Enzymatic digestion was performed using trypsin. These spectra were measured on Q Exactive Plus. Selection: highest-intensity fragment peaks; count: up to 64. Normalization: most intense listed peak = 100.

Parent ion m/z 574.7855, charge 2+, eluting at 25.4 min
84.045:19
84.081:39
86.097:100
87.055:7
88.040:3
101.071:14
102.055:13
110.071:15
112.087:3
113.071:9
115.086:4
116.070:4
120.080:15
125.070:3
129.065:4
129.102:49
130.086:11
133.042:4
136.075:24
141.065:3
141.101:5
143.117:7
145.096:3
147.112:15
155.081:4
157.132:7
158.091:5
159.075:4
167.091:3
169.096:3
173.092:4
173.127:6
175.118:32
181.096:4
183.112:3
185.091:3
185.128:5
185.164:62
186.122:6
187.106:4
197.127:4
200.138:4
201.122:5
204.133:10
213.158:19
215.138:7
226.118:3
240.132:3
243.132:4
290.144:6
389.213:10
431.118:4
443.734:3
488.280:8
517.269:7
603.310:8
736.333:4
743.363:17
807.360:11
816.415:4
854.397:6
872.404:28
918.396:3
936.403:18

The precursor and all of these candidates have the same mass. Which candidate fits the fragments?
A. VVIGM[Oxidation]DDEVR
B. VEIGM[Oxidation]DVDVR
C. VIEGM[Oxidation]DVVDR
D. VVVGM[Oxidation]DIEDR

Final answer: C, VIEGM[Oxidation]DVVDR.

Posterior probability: 0.99
Identified fragments:
175.118	y1
290.144	y2
389.213	y3
488.280	y4
603.310	y5
807.360	y7
936.403	y8
213.158	b2
158.091	y1-17
743.363	y7-64
872.404	y8-64
918.396	y8-18
185.164	a2
84.045	imm E-18
86.097	imm L/I
88.040	imm D
102.055	imm E
112.087	imm R-17